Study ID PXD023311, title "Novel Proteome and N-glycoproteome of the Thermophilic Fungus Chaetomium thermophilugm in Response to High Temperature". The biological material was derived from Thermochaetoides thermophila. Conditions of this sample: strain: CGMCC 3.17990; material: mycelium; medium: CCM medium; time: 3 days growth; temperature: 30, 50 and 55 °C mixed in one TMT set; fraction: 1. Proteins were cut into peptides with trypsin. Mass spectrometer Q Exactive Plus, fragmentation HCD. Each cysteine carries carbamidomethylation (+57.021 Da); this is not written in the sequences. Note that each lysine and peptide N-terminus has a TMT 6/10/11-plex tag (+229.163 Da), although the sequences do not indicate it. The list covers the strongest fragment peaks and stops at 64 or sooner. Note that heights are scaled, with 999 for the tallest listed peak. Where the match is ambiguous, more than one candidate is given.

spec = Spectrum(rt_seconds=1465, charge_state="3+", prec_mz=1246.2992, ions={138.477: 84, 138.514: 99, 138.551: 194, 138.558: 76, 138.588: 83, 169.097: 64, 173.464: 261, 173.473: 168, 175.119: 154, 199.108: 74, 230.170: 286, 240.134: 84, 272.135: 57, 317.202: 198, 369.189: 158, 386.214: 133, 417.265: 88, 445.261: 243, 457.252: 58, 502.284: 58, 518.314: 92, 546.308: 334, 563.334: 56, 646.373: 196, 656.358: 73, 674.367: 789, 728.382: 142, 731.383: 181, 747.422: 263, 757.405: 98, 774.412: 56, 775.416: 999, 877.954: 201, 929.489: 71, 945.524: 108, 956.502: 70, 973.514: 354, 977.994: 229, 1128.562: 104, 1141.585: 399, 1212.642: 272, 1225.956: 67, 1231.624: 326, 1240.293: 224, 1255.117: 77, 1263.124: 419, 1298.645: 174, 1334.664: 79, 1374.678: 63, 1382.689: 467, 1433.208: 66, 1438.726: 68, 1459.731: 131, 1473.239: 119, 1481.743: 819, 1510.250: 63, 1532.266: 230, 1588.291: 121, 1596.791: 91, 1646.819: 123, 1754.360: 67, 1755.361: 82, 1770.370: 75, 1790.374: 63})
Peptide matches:
1) SQTQTPTPAAPTATAEAEVAETGRPASAVMQAPNR (confidence 0.99)
Chemical formula: C153[13C]4H259N46[15N]O56S; Mass error: +1.8 ppm; Intensity explained: 73%; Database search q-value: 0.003; Source protein: NADH-ubiquinone oxidoreductase-like protein (CTHT_0026400, G0S6J1); Residues: 30-64; Stretches of unproven order: P8-A10, P11-A13, T14-E16, A17-E18, V19-E21, T22-R24, P25-A26, S27-Q31, P33-N34
Peak labels:
175.119,y1
386.214,y3
457.252,y4
728.382,y14^2
877.954,y17^2
977.994,y19^2
1128.562,y22^2
1263.124,y25^2
1433.208,y29^2
1481.743,y30^2
1532.266,y31^2
1646.819,y33^2
317.202,b1
445.261,b2
546.308,b3
674.367,b4
775.416,b5
973.514,b7
1212.642,b10
1298.645,b24^2
1382.689,b26^2
272.135,y2-NH3
369.189,y3-NH3
1438.726,y14-NH3
1473.239,y30-NH3^2
656.358,b4-H2O
757.405,b5-H2O
417.265,a2
518.314,a3
646.373,a4
747.422,a5
945.524,a7
1240.293,parent-H2O^3
169.097,internal PA
199.108,internal TP
240.134,internal PAA
230.170,whole tag